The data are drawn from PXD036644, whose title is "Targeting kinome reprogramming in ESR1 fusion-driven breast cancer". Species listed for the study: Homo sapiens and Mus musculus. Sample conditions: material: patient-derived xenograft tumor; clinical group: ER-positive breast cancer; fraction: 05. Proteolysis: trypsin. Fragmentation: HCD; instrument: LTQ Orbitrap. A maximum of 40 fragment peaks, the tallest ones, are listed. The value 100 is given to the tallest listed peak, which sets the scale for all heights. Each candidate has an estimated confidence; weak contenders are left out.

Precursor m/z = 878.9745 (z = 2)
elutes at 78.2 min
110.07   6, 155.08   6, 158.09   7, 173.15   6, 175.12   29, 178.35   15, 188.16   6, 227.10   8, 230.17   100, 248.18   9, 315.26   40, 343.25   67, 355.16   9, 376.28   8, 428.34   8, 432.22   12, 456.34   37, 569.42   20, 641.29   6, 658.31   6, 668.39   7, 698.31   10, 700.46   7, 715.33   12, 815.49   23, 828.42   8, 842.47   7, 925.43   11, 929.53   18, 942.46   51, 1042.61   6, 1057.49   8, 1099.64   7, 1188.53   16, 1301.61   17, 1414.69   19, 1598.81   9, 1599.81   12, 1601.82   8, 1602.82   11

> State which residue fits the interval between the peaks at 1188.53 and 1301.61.
That is a gap of 113.08, so it matches leucine or isoleucine (L/I) (residue mass 113.08).

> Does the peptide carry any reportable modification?
Yes, this peptide carries a TMT 6/10/11-plex tag on the N-terminus.

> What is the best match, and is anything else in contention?
  [+229.1629]-LIIMDNLGPEQER	firm

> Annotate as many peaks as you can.
GP internal 155.08, y1-NH3 158.09, y1 175.12, PE internal 227.10, tag ion 230.17, a1 315.26, b1 343.25, PEQ internal 355.16, a2 428.34, y3 432.22, b2 456.34, b3 569.42, y5-NH3 641.29, y5 658.31, y6-NH3 698.31, b4 700.46, y6 715.33, b5 815.49, y7 828.42, y8-NH3 925.43, b6 929.53, y8 942.46, b7 1042.61, y9 1057.49, b8 1099.64, y10 1188.53, y11 1301.61, y12 1414.69

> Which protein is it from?
Signal-induced proliferation-associated 1-like protein 3 (SIPA1L3, O60292, Homo sapiens), residues 1517 to 1529.

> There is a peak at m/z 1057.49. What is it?
m/z 1057.49, ion y9, the last 9 residues (DNLGPEQER), charge 1+.

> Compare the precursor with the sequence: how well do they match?
Compared with the calculated m/z (878.9769), the error amounts to -2.7 ppm.